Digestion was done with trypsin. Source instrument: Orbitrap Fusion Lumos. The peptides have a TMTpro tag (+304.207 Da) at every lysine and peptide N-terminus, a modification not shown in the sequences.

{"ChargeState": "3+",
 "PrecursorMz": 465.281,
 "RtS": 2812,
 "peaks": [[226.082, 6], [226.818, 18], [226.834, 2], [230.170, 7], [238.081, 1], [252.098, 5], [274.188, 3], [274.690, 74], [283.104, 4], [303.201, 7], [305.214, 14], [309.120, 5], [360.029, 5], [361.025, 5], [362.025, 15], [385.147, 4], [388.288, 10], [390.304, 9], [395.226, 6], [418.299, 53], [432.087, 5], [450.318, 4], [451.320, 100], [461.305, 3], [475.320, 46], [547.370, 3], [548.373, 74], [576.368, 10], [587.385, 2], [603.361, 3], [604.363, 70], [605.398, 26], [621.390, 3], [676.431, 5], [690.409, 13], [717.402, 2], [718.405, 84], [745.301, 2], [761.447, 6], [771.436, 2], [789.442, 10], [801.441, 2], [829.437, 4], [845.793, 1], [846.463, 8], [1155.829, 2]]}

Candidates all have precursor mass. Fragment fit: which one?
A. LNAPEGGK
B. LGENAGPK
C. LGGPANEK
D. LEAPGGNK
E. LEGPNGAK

B, LGENAGPK. The counts of b and y ions that match are 2 for A, 12 for B, 3 for C, 2 for D and 3 for E.

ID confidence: 0.99
Peak annotations: 274.690: y2^2 | 303.201: y3^2 | 305.214: tag ion | 390.304: a1 | 418.299: b1 | 451.320: y1 | 475.320: b2 | 548.373: y2 | 576.368: a3 | 587.385: y3-H2O | 604.363: b3 | 605.398: y3 | 676.431: y4 | 690.409: a4 | 718.405: b4 | 761.447: a5 | 771.436: b5-H2O | 789.442: b5 | 829.437: b6-NH3 | 846.463: b6